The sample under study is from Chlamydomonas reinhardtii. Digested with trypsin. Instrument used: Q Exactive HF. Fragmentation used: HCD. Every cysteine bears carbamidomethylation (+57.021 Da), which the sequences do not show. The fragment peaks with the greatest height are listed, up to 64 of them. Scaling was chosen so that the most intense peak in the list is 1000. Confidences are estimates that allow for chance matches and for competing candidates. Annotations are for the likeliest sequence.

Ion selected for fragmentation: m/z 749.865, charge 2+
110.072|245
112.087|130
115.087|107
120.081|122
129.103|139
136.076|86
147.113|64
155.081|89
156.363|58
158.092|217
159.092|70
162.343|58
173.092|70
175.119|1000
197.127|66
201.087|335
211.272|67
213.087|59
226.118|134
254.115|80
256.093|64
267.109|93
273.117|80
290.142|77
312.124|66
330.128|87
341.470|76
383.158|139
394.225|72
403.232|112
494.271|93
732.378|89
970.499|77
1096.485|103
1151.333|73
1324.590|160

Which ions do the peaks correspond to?
175.119 y1
290.142 y2
403.232 y3
394.225 y6 2+
494.271 y8 2+
254.115 b3
383.158 b4
1096.485 b10
1324.590 b12
158.092 y1-NH3
273.117 y2-NH3
970.499 y8-NH3
155.081 a2
226.118 a3
173.092 int. AE-CO
201.087 int. AE
330.128 int. AEE
112.087 immonium R-NH3

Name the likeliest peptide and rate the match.
[Gln->pyro-Glu]-QAAEEAERVELDR
Assignment confidence: confident

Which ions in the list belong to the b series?
b3, b4, b10 and b12.